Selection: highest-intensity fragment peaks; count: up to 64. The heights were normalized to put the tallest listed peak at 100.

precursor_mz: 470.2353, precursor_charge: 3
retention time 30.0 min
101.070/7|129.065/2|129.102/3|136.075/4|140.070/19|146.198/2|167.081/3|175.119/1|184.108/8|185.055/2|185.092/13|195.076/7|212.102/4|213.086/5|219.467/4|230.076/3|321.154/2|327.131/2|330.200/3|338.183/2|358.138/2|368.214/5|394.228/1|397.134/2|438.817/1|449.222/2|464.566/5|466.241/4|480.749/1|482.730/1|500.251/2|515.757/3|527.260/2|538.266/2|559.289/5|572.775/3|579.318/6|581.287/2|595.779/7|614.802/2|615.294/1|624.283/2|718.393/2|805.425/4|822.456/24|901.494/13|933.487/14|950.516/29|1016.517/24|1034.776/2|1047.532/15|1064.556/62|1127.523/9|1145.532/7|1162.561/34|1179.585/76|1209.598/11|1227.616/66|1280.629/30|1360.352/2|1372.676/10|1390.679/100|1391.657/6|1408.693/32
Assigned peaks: 338.183 y2 +RY, 466.241 y3 +Q, 579.318 y4 +L, 368.214 y5++ +R, 822.456 y6 +S, 950.516 y7 +Q, 1064.556 y8 +N, 1179.585 y9 +D, 1280.629 y10 +T, 1227.616 b10, 321.154 y2-NH3, 718.393 y5-NH3, 805.425 y6-NH3, 933.487 y7-NH3, 1047.532 y8-NH3, 1162.561 y9-NH3, 581.287 y9-H2O++, 212.102 b2-H2O, 213.086 b2-NH3, 327.131 b3-H2O, 527.260 b9-H2O++, 1209.598 b10-H2O, 101.070 a1, 1408.693 prec, 230.076 internal DN, 136.075 Y immonium
Top candidate: QTDNQSRLQRY
P(correct): 99%
PTMs: none
Calculated mass: 1407.6855 Da
Precursor mass error: -1.0 ppm
Cleavages seen: 10 of 10
Source protein: Nuclear pore complex protein Nup133 (NUP133, Q8WUM0)
Species: Homo sapiens
Observed mass: 1407.684 Da
Residues whose order the peaks leave open: none

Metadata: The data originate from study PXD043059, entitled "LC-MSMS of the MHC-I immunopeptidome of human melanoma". Sample origin: Homo sapiens. Sample details: extract: MHC class I immunoprecipitated peptides. Digestion: none; peptides measured without protease treatment. The measurements were made on orbitrap.